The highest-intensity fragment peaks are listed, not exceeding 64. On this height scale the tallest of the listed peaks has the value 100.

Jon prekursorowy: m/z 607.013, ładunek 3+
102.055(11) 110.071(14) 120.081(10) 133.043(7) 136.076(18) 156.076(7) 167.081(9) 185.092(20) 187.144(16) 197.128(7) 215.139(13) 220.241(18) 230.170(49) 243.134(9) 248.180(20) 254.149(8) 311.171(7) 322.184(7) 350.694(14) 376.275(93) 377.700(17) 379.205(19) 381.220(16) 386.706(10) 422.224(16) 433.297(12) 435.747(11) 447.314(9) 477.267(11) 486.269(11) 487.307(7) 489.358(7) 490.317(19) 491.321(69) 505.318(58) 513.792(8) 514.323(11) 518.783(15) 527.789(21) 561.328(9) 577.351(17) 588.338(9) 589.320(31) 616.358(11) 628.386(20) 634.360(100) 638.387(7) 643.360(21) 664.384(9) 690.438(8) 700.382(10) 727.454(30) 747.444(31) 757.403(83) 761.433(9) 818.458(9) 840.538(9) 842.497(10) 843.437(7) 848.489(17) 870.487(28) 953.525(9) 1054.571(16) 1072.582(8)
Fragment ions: 376.275 (y1); 505.318 (y2); 634.360 (y3); 747.444 (y4); 848.489 (y5); 514.323 (b3); 643.360 (b4); 700.382 (b5); 757.403 (b6); 870.487 (b7); 1072.582 (b9); 487.307 (y2-18); 953.525 (b8-18); 1054.571 (b9-18); 842.497 (a7); 187.144 (LT-28 internal); 197.128 (LT-18 internal); 215.139 (LT internal); 243.134 (IE internal); 102.055 (immonium E); 230.170 (intact tag)
Best hit: [TMT6plex]-GNIEGGLTTIEEK[TMT6plex] (99%)
Modified residues: a TMT 6/10/11-plex tag on the N-terminus and a TMT 6/10/11-plex tag on K13; Chemical formula: C73[13C]8H137N17[15N]2O27; Explained intensity: 50%; Bond coverage: 10 of 12; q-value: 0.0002; Observed mass: 1818.017 Da

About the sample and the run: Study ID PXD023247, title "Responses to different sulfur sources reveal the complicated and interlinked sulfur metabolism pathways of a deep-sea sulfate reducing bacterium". The sample material stems from Oceanidesulfovibrio marinus. Conditions of this sample: run type: fraction series; strain: CS1; material: cells. Enzyme: trypsin. The mass spectrometer used was Q Exactive Plus, with HCD as the fragmentation method.